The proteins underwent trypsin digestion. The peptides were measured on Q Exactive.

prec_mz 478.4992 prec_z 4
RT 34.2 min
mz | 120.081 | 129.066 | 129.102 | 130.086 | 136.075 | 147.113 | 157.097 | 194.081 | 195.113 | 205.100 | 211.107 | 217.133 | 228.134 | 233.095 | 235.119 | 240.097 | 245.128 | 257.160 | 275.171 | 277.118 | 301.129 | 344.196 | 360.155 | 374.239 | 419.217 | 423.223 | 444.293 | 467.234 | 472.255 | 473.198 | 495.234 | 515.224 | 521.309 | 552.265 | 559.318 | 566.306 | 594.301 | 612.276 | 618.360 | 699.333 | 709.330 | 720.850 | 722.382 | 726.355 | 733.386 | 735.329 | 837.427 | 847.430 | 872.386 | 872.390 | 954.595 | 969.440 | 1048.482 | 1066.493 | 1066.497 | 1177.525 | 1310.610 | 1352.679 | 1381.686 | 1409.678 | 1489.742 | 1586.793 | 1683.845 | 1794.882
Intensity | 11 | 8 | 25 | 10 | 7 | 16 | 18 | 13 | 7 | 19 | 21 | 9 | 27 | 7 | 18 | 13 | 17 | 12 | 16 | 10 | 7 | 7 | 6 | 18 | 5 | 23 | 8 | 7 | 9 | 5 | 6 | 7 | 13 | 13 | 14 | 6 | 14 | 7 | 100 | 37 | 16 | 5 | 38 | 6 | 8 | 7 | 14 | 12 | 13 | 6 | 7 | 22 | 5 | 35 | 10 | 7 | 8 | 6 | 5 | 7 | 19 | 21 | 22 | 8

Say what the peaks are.
- 147.113: y1 +K
- 275.171: y2 +Q
- 374.239: y3 +V
- 521.309: y4 +F
- 618.360: y5 +P
- 733.386: y6 +D
- 847.430: y7 +N
- 1352.679: y11
- 1489.742: y12 +H
- 1586.793: y13 +P
- 1683.845: y14 +P
- 228.134: b2 +VQ
- 129.102: y1-H2O
- 130.086: y1-NH3
- 257.160: y2-H2O
- 1794.882: y15-NH3
- 211.107: b2-NH3
- 344.196: internal PFV
- 360.155: internal DPF
- 472.255: internal PFVQ
- 473.198: internal DKND
- 495.234: internal PPHY
- 515.224: internal HYVD
- 594.301: internal PPHYV
- 612.276: internal PHYVD
- 709.330: internal PPHYVD
- 120.081: Imm-F
- 136.075: Imm-Y

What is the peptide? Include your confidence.
VQPPHYVDKNDPFVQK
P(correct): 0.99